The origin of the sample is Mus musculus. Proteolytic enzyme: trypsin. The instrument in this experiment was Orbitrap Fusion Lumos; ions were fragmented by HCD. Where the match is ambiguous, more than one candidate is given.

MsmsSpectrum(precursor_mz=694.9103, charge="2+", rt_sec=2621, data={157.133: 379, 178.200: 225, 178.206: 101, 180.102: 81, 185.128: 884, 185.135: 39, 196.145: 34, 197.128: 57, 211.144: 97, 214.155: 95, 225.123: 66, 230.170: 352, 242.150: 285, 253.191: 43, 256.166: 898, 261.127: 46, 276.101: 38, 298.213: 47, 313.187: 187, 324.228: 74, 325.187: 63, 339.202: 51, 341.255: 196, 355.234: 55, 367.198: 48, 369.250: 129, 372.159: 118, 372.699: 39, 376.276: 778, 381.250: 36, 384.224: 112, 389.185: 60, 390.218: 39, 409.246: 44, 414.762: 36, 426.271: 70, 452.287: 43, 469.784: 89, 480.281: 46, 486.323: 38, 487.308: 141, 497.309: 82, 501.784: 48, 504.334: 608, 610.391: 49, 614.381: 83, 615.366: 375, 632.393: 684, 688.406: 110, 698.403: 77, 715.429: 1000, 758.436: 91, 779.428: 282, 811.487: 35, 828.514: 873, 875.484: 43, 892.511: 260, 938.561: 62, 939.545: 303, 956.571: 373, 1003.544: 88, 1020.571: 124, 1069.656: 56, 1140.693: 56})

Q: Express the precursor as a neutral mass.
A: Multiplying (m/z − 1.00728) by 2 gives a neutral mass of 1387.806 Da.

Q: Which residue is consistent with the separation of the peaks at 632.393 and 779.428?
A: Observed difference: 147.035. Matching residue: methionine (M) with oxidation. Residue mass: 147.035.

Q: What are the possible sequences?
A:
1) LAALQLM[Oxidation]QQK[TMT6plex] [99%]

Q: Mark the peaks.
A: 715.429 [y4-CH4SO], 256.166 [b3], 185.128 [b2], 828.514 [y5-CH4SO], 376.276 [y1], 632.393 [y3], 504.334 [y2], 157.133 [a2], 615.366 [y3-NH3], 956.571 [y6-CH4SO], 230.170 [intact tag], 242.150 [int. LQ], 779.428 [y4], 892.511 [y5], 341.255 [a4], 313.187 [int. ALQ], 487.308 [y2-NH3], 369.250 [b4], 1020.571 [y6], 384.224 [int. AALQ], 214.155 [int. LQ-CO], 1003.544 [y6-NH3], 614.381 [y3-H2O], 497.309 [b5], 426.271 [int. ALQL], 389.185 [int. QLM[Oxidation]], 1069.656 [y7-CH4SO], 1140.693 [y8-CH4SO], 355.234 [int. LQL], 610.391 [b6], 261.127 [int. LM[Oxidation]], 480.281 [b5-NH3], 875.484 [y5-NH3], 276.101 [int. M[Oxidation]Q], 486.323 [y2-H2O]

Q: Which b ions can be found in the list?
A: b2, b3, b4, b5 and b6.

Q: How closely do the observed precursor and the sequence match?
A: The theoretical value, m/z 694.9103, yields a relative error of 0.0 ppm.

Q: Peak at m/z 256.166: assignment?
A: The peak at m/z 256.166 is assigned to b3, which represents the first 3 residues (LAA), charge 1+.

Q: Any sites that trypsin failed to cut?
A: There are none.